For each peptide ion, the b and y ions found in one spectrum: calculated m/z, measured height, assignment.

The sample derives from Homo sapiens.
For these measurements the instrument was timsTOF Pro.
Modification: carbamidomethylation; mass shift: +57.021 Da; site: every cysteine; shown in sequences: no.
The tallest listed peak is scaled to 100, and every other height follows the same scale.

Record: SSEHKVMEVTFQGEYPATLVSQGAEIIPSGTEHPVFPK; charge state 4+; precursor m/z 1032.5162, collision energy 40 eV
587.355  20 <y5>
598.309  100 <y11^2+>
702.335  99 <b12^2+>
711.393  32 <y13^2+>
795.367  56 <b14^2+>
876.898  70 <b15^2+>
903.973  47 <y17^2+>
954.504  57 <y8>
1098.558  77 <y10>
1117.544  54 <b20^2+>
1188.134  77 <y23^2+>
1195.611  38 <y11>
1269.666  41 <y24^2+>
1334.187  48 <y25^2+>
1410.182  37 <b26^2+>
1466.724  27 <b27^2+>

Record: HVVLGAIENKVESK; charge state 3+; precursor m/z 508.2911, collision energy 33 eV
336.203  47 <b3>
449.287  81 <b4>
462.256  43 <y4>
506.309  54 <b5>
509.282  78 <y9^2+>
577.346  67 <b6>
590.351  38 <y5>
594.335  59 <y11^2+>
690.430  33 <b7>
704.394  40 <y6>
833.436  100 <y7>
933.515  64 <b9>
1187.663  54 <y11>

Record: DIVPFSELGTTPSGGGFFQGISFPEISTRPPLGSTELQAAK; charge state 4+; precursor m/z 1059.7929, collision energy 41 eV
328.187  31 <b3>
425.239  39 <b4>
778.426  50 <y15^2+>
901.467  52 <b8>
948.015  100 <y18^2+>
1021.549  48 <y19^2+>
1059.536  36 <b10>
1065.066  43 <y20^2+>
1150.118  53 <y22^2+>
1160.583  33 <b11>
1211.663  36 <y12>
1214.148  69 <y23^2+>
1401.690  41 <b14>

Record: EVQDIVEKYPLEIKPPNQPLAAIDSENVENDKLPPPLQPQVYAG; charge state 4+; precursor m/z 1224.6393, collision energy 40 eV
634.320  68 <y6>
813.399  25 <b7>
932.994  100 <y17^2+>
972.515  35 <y9>
1166.620  52 <y11>
1351.226  9 <b24^2+>

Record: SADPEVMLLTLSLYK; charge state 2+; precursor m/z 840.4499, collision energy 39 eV
274.103  99 <b3>
310.176  47 <y2>
371.156  55 <b4>
423.260  45 <y3>
500.199  77 <b5>
510.292  57 <y4>
599.267  58 <b6>
623.376  30 <y5>
724.424  69 <y6>
730.308  63 <b7>
837.508  98 <y7>
843.392  46 <b8>
950.592  55 <y8>
956.476  29 <b9>
1081.633  100 <y9>
1180.701  34 <y10>
1257.640  31 <b12>
1309.744  12 <y11>
1406.796  32 <y12>

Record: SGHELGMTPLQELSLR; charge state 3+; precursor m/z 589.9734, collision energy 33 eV
375.235  53 <y3>
478.282  100 <y8^2+>
488.319  76 <y4>
617.362  83 <y5>
745.420  43 <y6>
858.504  41 <y7>
955.557  57 <y8>

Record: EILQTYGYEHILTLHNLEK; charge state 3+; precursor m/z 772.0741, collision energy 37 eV
243.134  90 <b2>
356.218  31 <b3>
389.239  39 <y3>
484.277  69 <b4>
484.282  28 <y8^2+>
503.282  21 <y4>
640.341  71 <y5>
748.388  39 <b6>
753.425  58 <y6>
755.407  48 <y12^2+>
781.398  39 <b13^2+>
783.917  81 <y13^2+>
837.940  12 <b14^2+>
854.473  27 <y7>
865.449  26 <y14^2+>
915.973  81 <y15^2+>
967.557  37 <y8>
980.002  60 <y16^2+>
1020.033  64 <b17^2+>
1036.544  100 <y17^2+>
1080.641  67 <y9>
1093.086  42 <y18^2+>

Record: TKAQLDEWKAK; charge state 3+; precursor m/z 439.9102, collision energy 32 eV
115.579  73 <b2^2+>
218.150  96 <y2>
301.187  52 <b3>
429.246  48 <b4>
445.243  80 <y7^2+>
532.324  73 <y4>
657.357  46 <b6>
661.367  47 <y5>
776.394  100 <y6>
889.478  18 <y7>

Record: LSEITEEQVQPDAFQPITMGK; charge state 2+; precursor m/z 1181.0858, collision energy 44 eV
335.175  18 <y3>
436.222  55 <y4>
443.250  32 <b4>
646.359  100 <y6>
673.340  57 <b6>
774.418  39 <y7>
802.383  65 <b7>
930.441  49 <b8>
1029.510  39 <b9>
1157.568  49 <b10>
1204.603  64 <y11>
1332.662  38 <y12>

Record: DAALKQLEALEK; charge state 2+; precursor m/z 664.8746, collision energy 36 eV
258.108  66 <b3>
460.277  100 <y4>
589.319  46 <y5>
627.346  61 <b6>
702.403  48 <y6>
830.462  34 <y7>
958.557  45 <y8>
1053.594  29 <b10>